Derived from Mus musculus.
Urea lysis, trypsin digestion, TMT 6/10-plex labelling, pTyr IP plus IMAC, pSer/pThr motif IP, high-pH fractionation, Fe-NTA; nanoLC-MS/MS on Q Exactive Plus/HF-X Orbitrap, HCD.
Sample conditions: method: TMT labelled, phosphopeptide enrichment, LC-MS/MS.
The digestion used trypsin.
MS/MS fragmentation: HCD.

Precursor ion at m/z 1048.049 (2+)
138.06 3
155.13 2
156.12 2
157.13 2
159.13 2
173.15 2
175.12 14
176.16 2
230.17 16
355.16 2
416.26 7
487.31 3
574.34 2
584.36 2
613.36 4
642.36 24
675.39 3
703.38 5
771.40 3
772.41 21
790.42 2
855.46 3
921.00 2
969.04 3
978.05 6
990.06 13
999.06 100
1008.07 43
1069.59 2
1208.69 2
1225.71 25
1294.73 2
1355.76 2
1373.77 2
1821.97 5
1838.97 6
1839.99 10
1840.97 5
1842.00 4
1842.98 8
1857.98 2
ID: [Acetyl]-SK[TMT6plex]SES[Phospho]PK[TMT6plex]EPEQLR (confidence 99%)
Modifications: acetylation on the N-terminus, a TMT 6/10/11-plex tag on K2, phosphorylation on S5 and a TMT 6/10/11-plex tag on K7; Explained intensity: 65%; Cleavages seen: 8 of 12; From protein: Heterogeneous nuclear ribonucleoprotein A1 (Hnrnpa1, P49312); Species: Mus musculus
Annotation:
138.06 3 unassigned
155.13 2 unassigned
156.12 2 unassigned
157.13 2 unassigned
159.13 2 unassigned
173.15 2 unassigned
175.12 14 y1
176.16 2 unassigned
230.17 16 cleaved tag
355.16 2 int. PEQ
416.26 7 y3
487.31 3 b2
574.34 2 b3
584.36 2 int. PK[TMT6plex]E
613.36 4 y8²⁺
642.36 24 y5
675.39 3 a4
703.38 5 b4
771.40 3 y6
772.41 21 b5-H3PO4
790.42 2 unassigned
855.46 3 b11-H3PO4²⁺
921.00 2 unassigned
969.04 3 unassigned
978.05 6 unassigned
990.06 13 unassigned
999.06 100 prec-H3PO4²⁺
1008.07 43 unassigned
1069.59 2 unassigned
1208.69 2 y8-NH3
1225.71 25 y8
1294.73 2 y9-H3PO4
1355.76 2 b8-H3PO4
1373.77 2 unassigned
1821.97 5 unassigned
1838.97 6 unassigned
1839.99 10 unassigned
1840.97 5 unassigned
1842.00 4 unassigned
1842.98 8 unassigned
1857.98 2 unassigned